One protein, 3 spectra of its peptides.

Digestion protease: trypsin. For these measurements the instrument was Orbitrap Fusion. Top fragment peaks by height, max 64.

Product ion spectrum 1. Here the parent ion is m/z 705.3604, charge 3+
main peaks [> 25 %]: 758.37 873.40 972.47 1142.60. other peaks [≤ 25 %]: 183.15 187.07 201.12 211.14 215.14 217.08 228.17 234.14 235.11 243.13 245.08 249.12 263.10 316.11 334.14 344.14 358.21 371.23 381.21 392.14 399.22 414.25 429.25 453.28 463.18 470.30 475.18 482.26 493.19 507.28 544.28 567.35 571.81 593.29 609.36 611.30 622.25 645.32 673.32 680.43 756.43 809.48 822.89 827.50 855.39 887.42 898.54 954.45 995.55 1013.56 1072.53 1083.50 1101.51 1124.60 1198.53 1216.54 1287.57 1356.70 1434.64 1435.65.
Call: VKIEPLFADEVDFETFSK [almost certain]
Annotated peaks: [(187.07, "internal-AD"), (211.14, "b2-NH3"), (215.14, "internal-IE-CO"), (217.08, "internal-DE-CO"), (228.17, "b2"), (234.14, "y2"), (235.11, "internal-FS"), (243.13, "internal-IE"), (245.08, "internal-DE"), (249.12, "internal-TF"), (263.10, "internal-DF"), (316.11, "internal-ADE"), (334.14, "internal-FAD"), (344.14, "internal-DEV"), (358.21, "internal-PLF"), (371.23, "internal-KIE"), (381.21, "y3"), (392.14, "internal-DFE"), (414.25, "b7^2"), (429.25, "internal-PLFA"), (463.18, "internal-FADE"), (470.30, "b4"), (482.26, "y4"), (493.19, "internal-DFET"), (507.28, "b9^2"), (544.28, "internal-PLFAD"), (567.35, "b5"), (571.81, "b10^2"), (593.29, "y5-H2O"), (611.30, "y5"), (673.32, "internal-PLFADE"), (680.43, "b6"), (758.37, "y6"), (809.48, "b7-H2O"), (822.89, "y14^2"), (827.50, "b7"), (855.39, "y7-H2O"), (873.40, "y7"), (887.42, "y15^2"), (898.54, "b8"), (954.45, "y8-H2O"), (972.47, "y8"), (995.55, "b9-H2O"), (1013.56, "b9"), (1083.50, "y9-H2O"), (1101.51, "y9"), (1124.60, "b10-H2O"), (1142.60, "b10"), (1198.53, "y10-H2O"), (1216.54, "y10"), (1287.57, "y11"), (1356.70, "b12"), (1434.64, "y12"), (1435.65, "y12 iso1")]

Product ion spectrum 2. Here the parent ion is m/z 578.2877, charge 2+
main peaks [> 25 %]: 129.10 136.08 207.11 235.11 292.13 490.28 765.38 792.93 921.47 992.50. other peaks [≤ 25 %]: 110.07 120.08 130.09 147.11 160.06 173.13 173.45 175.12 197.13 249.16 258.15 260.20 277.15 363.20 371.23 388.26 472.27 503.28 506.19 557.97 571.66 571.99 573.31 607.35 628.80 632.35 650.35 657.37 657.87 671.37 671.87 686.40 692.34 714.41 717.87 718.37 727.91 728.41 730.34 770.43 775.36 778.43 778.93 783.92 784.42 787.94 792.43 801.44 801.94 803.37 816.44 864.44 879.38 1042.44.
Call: YAGVDFDQIK [almost certain]
Annotated peaks: [(120.08, "F immonium"), (129.10, "y1-H2O"), (130.09, "y1-NH3"), (136.08, "Y immonium"), (147.11, "y1"), (207.11, "a2"), (235.11, "b2"), (260.20, "y2"), (292.13, "b3"), (371.23, "y3-NH3"), (388.26, "y3"), (503.28, "y4"), (506.19, "internal-DFDQ"), (650.35, "y5"), (765.38, "y6"), (864.44, "y7"), (921.47, "y8"), (992.50, "y9")]

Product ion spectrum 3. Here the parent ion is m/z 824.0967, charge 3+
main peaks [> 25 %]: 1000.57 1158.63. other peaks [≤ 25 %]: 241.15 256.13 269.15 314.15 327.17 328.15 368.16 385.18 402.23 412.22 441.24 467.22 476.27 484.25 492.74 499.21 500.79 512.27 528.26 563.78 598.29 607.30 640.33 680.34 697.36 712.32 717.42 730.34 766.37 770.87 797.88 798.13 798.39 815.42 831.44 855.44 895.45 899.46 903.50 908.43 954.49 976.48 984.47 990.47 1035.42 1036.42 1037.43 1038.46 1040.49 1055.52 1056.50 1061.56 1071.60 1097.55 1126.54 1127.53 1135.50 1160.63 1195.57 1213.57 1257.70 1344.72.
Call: AGNAAVNVSAEAASVSAPSVQIDLTK [almost certain]
Annotated peaks: [(256.13, "internal-SAP"), (314.15, "b4"), (368.16, "b5-NH3"), (385.18, "b5"), (412.22, "internal-PSVQ"), (467.22, "b6-NH3"), (476.27, "y4"), (484.25, "b6"), (500.79, "y9^2"), (598.29, "b7"), (640.33, "internal-PSVQID"), (680.34, "b8-NH3"), (697.36, "b8"), (717.42, "y6"), (766.37, "b9-H2O"), (855.44, "b10"), (903.50, "y8"), (984.47, "b11"), (1000.57, "y9"), (1055.52, "b12"), (1071.60, "y10"), (1126.54, "b13"), (1158.63, "y11"), (1195.57, "b14-H2O"), (1213.57, "b14"), (1257.70, "y12"), (1344.72, "y13")]

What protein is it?
Lysine--tRNA ligase (lysS, C0D2S7, [Clostridium] asparagiforme).

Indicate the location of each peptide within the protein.
YAGVDFDQIK (326-335), AGNAAVNVSAEAASVSAPSVQIDLTK (502-527), VKIEPLFADEVDFETFSK (528-545).

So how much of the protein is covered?
8% of the sequence (54 out of 647 residues).